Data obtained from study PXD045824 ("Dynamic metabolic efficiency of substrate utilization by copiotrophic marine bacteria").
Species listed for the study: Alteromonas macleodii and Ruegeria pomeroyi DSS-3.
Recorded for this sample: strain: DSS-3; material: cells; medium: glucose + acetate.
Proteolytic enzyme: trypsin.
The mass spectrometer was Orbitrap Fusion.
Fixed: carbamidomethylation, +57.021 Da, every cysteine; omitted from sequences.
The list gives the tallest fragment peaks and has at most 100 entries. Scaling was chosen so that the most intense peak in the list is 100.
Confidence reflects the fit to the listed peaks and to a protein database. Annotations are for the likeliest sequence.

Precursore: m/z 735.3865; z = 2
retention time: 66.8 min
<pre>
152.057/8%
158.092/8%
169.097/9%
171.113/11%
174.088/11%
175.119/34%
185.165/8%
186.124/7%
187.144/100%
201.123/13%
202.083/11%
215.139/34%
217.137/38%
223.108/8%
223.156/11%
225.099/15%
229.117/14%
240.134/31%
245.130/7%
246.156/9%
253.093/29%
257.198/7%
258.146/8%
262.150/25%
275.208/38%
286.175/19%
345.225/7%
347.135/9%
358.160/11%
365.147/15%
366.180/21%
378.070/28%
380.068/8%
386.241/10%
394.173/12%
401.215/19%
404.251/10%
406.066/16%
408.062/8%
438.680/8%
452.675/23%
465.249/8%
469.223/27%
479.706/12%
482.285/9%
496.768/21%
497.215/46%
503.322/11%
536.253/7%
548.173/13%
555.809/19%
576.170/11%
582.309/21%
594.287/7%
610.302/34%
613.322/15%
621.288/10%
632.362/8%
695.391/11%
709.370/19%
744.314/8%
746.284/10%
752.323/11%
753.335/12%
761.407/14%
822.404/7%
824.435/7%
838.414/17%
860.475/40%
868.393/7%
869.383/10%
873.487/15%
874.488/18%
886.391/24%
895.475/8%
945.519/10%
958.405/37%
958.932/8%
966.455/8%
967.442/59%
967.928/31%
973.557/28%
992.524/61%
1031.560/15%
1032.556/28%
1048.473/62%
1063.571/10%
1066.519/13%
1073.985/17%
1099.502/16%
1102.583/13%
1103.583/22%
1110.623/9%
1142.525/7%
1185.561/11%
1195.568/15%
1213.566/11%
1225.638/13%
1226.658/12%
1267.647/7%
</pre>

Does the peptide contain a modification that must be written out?
Nope.

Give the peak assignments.
y2 +KK at 275.208 | y3 +E at 404.251 | y4 +V at 503.322 | y5 +E at 632.362 | y6 +E at 761.407 | y7 +V at 860.475 | y8 +I at 973.557 | y9 +H at 1110.623 | y9 2+ at 555.809 | y10 +D at 1225.638 | y10 2+ at 613.322 | b2 +MI at 245.130 | b4 +DH at 497.215 | b5 +I at 610.302 | b6 +V at 709.370 | b7 +E at 838.414 | b8 +E at 967.442 | b9 +V at 1066.519 | b10 +E at 1195.568 | y2-H2O at 257.198 | y3-H2O at 386.241 | a2 at 217.137 | a4 at 469.223 | a5 at 582.309 | internal-VEE at 358.160 | internal-IDH at 366.180 | internal-DHIV at 465.249

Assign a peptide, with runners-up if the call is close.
{"MIDHIVEEVEKK": "99%"}

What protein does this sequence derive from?
4-hydroxy-3-methylbut-2-en-1-yl diphosphate synthase (flavodoxin) (ispG, Q5LQ99, Ruegeria pomeroyi), residues 350 to 361.